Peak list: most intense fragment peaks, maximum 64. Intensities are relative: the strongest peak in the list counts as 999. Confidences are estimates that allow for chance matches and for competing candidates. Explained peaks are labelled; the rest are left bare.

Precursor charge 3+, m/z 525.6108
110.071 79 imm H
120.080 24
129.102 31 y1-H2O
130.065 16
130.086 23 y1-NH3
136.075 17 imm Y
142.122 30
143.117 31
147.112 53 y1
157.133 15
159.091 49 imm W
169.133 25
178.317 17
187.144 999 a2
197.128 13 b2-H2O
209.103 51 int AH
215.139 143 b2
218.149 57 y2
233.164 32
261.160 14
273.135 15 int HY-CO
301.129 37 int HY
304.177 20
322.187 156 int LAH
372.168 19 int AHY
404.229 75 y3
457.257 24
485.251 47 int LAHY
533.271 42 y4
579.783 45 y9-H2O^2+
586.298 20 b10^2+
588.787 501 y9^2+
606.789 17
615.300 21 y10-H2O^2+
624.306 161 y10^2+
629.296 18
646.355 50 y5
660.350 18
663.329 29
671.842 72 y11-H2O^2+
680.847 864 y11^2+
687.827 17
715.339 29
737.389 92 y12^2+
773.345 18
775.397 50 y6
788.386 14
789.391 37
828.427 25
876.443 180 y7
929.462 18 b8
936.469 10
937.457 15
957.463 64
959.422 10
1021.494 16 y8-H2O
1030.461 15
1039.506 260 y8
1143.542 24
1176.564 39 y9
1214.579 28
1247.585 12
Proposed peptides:
  TILAHYTELEWAK (very strong, 99%)
Explained intensity: 87%
Bonds covered: 12 of 12
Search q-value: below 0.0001
Neutral mass: 1573.811 Da
Stretches of unproven order: none

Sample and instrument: The study's record names Yarrowia lipolytica and Rhodotorula toruloides. Conditions of this sample: strain: IFO0880; material: cells; method: label-free data-dependent acquisition, Orbitrap Fusion Lumos. Digestion was done with trypsin. These are HCD spectra.